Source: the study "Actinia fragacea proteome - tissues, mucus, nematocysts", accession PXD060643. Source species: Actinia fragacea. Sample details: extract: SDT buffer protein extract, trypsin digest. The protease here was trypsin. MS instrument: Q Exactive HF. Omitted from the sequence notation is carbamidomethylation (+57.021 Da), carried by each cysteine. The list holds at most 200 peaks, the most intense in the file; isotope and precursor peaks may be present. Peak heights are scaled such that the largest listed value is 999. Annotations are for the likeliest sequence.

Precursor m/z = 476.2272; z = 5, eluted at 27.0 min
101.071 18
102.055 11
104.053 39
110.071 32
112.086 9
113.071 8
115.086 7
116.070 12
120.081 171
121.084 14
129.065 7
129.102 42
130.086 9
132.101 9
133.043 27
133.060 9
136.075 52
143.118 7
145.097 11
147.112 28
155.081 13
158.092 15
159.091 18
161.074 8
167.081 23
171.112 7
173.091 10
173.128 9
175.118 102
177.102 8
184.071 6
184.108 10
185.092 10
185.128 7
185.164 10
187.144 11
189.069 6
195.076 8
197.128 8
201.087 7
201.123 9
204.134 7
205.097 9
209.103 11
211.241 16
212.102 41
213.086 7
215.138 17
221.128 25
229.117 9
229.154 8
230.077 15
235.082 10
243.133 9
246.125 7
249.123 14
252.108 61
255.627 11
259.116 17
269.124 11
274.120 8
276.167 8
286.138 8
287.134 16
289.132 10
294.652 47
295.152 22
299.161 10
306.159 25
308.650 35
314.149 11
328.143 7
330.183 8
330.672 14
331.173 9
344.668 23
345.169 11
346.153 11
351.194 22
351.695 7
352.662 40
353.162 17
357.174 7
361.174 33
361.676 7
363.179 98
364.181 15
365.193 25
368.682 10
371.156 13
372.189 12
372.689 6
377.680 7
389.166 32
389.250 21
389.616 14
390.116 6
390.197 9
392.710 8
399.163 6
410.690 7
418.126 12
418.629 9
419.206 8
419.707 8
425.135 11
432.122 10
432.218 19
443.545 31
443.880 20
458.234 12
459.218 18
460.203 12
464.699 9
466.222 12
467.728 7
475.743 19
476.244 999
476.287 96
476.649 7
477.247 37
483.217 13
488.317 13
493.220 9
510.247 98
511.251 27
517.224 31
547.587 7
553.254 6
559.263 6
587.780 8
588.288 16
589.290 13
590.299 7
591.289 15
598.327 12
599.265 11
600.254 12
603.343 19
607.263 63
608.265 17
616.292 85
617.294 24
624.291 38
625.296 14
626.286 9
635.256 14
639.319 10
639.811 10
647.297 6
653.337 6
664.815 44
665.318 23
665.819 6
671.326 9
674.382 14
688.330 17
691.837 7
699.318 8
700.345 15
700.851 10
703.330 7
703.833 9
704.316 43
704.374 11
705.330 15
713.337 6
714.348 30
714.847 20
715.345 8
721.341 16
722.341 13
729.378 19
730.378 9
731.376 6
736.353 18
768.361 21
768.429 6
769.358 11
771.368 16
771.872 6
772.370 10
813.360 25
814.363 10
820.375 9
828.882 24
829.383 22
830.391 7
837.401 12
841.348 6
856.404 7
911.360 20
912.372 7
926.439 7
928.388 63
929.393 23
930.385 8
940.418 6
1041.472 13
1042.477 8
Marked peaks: internal AG-28 101.07 | immonium E 102.06 | immonium M 104.05 | immonium H 110.07 | immonium R-17 112.09 | immonium F 120.08 | immonium F+i 121.08 | internal AG 129.07 | immonium C(cam) 133.04 | internal PG 155.08 | y1-17 158.09 | internal GM-28 161.07 | y1 175.12 | internal FG-28 177.10 | internal PN-28 184.11 | internal DP-28 185.09 | internal GM 189.07 | internal FG 205.10 | internal HA 209.10 | internal PN 212.10 | internal DP 213.09 | internal ND 230.08 | b2-17 235.08 | internal IC-28 246.13 | b2 252.11 | y4^2 255.63 | b5^2 259.12 | internal IC 274.12 | y2-17 289.13 | y2 306.16 | b6^2 308.65 | y3-18 345.17 | y3-17 346.15 | y6-17^2 352.66 | y6-17^2+i 353.16 | y6^2 361.17 | y6^2+i 361.68 | y3 363.18 | y3+i 364.18 | b7^2 365.19 | b3-18 371.16 | b3 389.17 | b12^3 443.55 | b12^3+i 443.88 | b4 460.20 | internal PGVND 483.22 | y4-17 493.22 | y4 510.25 | y4+i 511.25 | b5 517.22 | internal ICER 559.26 | b10^2 587.78 | b6-17 599.27 | y5-17 607.26 | y5-17+i 608.27 | b6 616.29 | b6+i 617.29 | y5 624.29 | y5+i 625.30 | b12^2 664.82 | b12^2+i 665.32 | b12^2+2i 665.82 | y12-18^2 671.33 | y6-17 704.32 | b13^2 714.35 | b13^2+i 714.85 | b13^2+2i 715.35 | y6 721.34 | y6+i 722.34 | b7 729.38 | b7+i 730.38 | b7+2i 731.38 | b14^2 771.37 | b14^2+i 771.87 | b14^2+2i 772.37 | b15-17^2 820.38 | b15^2 828.88 | b15^2+i 829.38
Suggested sequence: NHHAGVICERPGVNDPNFGMR, 99%
Precursor mass error: +1.4 ppm
Intensity explained: 42%
Bonds covered: 16 of 20
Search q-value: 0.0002
Observed mass: 2376.100 Da
Residues whose order the peaks leave open: N1-H2, C8-R10, P11-G12